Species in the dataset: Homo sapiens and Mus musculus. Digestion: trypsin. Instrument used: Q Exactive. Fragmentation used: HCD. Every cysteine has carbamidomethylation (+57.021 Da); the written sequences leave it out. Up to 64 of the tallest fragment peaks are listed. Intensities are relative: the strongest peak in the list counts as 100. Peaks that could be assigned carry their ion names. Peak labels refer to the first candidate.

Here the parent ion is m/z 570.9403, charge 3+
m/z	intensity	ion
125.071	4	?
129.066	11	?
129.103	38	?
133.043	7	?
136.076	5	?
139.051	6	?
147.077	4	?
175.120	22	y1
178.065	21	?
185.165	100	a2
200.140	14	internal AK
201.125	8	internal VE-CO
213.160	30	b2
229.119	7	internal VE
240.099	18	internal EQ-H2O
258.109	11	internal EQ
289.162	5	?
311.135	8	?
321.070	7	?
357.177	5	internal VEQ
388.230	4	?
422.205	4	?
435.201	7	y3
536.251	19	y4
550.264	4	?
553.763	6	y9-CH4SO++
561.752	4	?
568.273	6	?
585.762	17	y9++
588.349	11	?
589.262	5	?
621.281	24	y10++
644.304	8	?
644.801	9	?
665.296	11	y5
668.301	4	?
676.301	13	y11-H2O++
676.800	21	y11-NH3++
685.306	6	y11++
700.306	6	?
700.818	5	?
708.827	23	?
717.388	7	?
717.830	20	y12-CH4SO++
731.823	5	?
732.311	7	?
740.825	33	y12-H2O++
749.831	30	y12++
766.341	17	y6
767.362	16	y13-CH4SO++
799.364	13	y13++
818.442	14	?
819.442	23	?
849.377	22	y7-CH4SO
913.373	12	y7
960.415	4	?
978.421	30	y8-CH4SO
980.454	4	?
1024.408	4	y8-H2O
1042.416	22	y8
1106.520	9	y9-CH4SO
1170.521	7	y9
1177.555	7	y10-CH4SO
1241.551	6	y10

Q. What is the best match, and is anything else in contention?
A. IVEQAKEM[Oxidation]TETMER, probability 0.99
Likely co-fragmented peptide: CCTESLVNR/2 at m/z 569.75, with 289.162 is y2 | 321.070 is b2 | 388.230 is y3 | 588.349 is y5 | 717.388 is y6 | 818.442 is y7